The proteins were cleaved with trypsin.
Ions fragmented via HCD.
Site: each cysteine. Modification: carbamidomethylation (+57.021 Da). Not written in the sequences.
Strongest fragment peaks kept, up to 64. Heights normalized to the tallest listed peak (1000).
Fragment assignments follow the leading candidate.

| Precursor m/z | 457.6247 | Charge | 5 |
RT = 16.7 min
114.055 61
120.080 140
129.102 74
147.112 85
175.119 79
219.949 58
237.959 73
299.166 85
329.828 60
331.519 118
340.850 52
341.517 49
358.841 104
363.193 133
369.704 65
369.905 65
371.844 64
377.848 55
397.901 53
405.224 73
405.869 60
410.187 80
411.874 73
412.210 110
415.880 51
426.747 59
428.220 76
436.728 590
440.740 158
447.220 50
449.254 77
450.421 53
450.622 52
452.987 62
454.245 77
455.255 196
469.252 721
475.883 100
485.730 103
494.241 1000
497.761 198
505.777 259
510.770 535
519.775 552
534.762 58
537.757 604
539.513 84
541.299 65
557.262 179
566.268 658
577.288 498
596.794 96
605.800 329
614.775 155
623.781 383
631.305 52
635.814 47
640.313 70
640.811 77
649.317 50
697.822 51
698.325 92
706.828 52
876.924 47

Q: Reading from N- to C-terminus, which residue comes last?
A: Arginine [R].

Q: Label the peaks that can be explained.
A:
175.119 y(1)+
299.166 y(4)++
363.193 y(5)++
436.728 y(6)++
494.241 y(7)++
329.828 y(7)+++
537.757 y(8)++
358.841 y(8)+++
566.268 y(9)++
377.848 y(9)+++
623.781 y(10)++
114.055 b(1)+
369.704 b(7)++
405.224 b(8)++
440.740 b(9)++
469.252 b(10)++
519.775 b(11)++
577.288 b(12)++
605.800 b(13)++
649.317 b(14)++
706.828 b(15)++
485.730 y(7)-NH3++
557.262 y(9)-H2O++
614.775 y(10)-H2O++
510.770 b(11)-H2O++
596.794 b(13)-H2O++
640.313 b(14)-H2O++
697.822 b(15)-H2O++
120.080 imm F
640.811 b(14)-H2O++ 13C

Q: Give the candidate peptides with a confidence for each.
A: [+42.0106]-ASRAGPRAAGTDGSDFQHRER (confidence 0.99)

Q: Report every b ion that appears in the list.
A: b1, b7, b8, b9, b10, b11, b12, b13, b14 and b15.